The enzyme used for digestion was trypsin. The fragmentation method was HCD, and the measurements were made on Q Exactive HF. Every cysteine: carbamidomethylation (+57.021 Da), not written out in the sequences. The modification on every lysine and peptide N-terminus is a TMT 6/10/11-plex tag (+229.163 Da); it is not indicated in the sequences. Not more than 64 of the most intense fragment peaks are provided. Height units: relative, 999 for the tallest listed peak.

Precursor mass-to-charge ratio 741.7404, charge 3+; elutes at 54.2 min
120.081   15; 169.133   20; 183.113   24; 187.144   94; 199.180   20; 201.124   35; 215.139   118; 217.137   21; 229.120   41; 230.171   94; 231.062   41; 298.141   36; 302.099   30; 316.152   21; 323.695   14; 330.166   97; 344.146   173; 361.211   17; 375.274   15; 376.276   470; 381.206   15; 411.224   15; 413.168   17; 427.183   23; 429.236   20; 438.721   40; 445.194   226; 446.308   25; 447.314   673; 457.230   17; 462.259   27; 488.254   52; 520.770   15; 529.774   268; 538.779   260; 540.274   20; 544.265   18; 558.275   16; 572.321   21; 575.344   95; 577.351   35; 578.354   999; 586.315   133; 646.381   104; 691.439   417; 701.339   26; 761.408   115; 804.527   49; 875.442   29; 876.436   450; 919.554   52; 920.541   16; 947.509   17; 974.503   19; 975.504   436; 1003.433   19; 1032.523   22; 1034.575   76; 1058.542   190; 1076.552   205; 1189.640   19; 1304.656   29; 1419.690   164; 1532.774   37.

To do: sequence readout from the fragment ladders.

With m/z 741.7404 and charge 3+, the precursor has a neutral mass of 2222.199 Da.

y ladder, read from the C-terminal end, beginning with water plus a proton (19.018):
y1 376.276: +357.258 = K(+229.16)
y2 447.314: +71.038 = A
y3 578.354: +131.040 = M
y4 691.439: +113.085 = L/I
y5 804.527: +113.088 = L/I
y6 919.554: +115.027 = D
y7 1034.575: +115.021 = D
Between the last y ion and the whole peptide (MH+): 1188.63 = a gap (residues unknown)

Take a proton (1.007) as the start and read the b series from the N-terminus:
b1 361.211: +360.204 = M with the terminal +229.16
b2 462.259: +101.048 = T
b3 575.344: +113.085 = L/I
b4 646.381: +71.037 = A
b5 761.408: +115.027 = D
b6 876.436: +115.028 = D
b7 975.504: +99.068 = V
b8 1076.552: +101.048 = T
b9 1189.640: +113.088 = L/I
b10 1304.656: +115.016 = D
b11 1419.690: +115.034 = D
b12 1532.774: +113.084 = L/I

Matched to MTLADDVTLDDLIMAK, 2222.194 Da calc. The ladders do not distinguish L from I.

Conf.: 99%
Labelled peaks:
- 578.354: y3+
- 447.314: y2+
- 376.276: y1+
- 876.436: b6+
- 975.504: b7+
- 691.439: y4+
- 445.194: internal TLDD
- 1076.552: b8+
- 1058.542: b8-H2O+
- 344.146: internal LDD
- 1419.690: b11+
- 215.139: internal TL
- 761.408: b5+
- 646.381: b4+
- 330.166: internal TLD
- 575.344: b3+
- 230.171: intact tag
- 187.144: internal TL-CO
- 1034.575: y7+
- 919.554: y6+
- 804.527: y5+
- 229.120: internal LD
- 231.062: internal DD
- 1532.774: b12+
- 298.141: internal DVT-H2O
- 201.124: internal VT
- 302.099: internal ADD
- 1304.656: b10+
- 462.259: b2+
- 183.113: internal VT-H2O
- 316.152: internal DVT
- 429.236: internal DVTL
- 1189.640: b9+
- 947.509: a7+
- 361.211: b1+
- 457.230: internal LDDL